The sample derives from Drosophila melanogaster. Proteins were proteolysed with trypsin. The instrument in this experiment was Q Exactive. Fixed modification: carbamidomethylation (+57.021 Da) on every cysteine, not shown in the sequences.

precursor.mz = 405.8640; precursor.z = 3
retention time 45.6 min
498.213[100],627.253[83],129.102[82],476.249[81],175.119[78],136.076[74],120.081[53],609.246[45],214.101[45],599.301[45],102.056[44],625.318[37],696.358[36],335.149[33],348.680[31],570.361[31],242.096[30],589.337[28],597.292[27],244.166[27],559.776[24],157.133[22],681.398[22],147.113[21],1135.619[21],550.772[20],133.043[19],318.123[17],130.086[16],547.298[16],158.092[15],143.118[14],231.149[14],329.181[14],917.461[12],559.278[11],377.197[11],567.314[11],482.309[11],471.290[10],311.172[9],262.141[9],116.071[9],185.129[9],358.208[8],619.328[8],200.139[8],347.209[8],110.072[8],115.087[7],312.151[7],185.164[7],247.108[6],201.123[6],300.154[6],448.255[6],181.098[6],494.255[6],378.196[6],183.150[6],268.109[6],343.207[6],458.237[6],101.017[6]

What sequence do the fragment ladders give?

Precursor at m/z 405.8640 and 3+, hence neutral mass 1214.570 Da.

We read the y series from the C-terminus, starting from water plus a proton (19.018):
y1 175.119: +156.101 = R
y2 335.149: +160.030 = C(+57.02)
y3 498.213: +163.064 = Y
y4 627.253: +129.040 = E
End of the y ladder to MH+: 588.32 = a gap (residues unknown)

From the N-terminus, the b series, with one proton (1.007) as its origin:
b2 200.139: +199.132 = a gap that could be A + K
b3 329.181: +129.042 = E
b4 476.249: +147.068 = F
b5 589.337: +113.088 = L/I

That gives <gap 199.132>EFLEYCR; these steps do not settle the rest. Leu and Ile weigh the same, so both are written L.

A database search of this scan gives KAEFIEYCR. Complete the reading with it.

199.132 = KA (calculated 199.132)
Its calculated mass is 1214.575 Da, and the precursor gives 1214.570.

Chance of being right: 99%
Peak annotations: 175.119 [y1], 335.149 [y2], 498.213 [y3], 627.253 [y4], 200.139 [b2], 329.181 [b3], 476.249 [b4], 589.337 [b5], 158.092 [y1-NH3], 318.123 [y2-NH3], 609.246 [y4-H2O], 311.172 [b3-H2O], 312.151 [b3-NH3], 458.237 [b4-H2O], 448.255 [a4], 102.056 [imm(E)], 120.081 [imm(F)], 133.043 [imm(C(cam))], 136.076 [imm(Y)]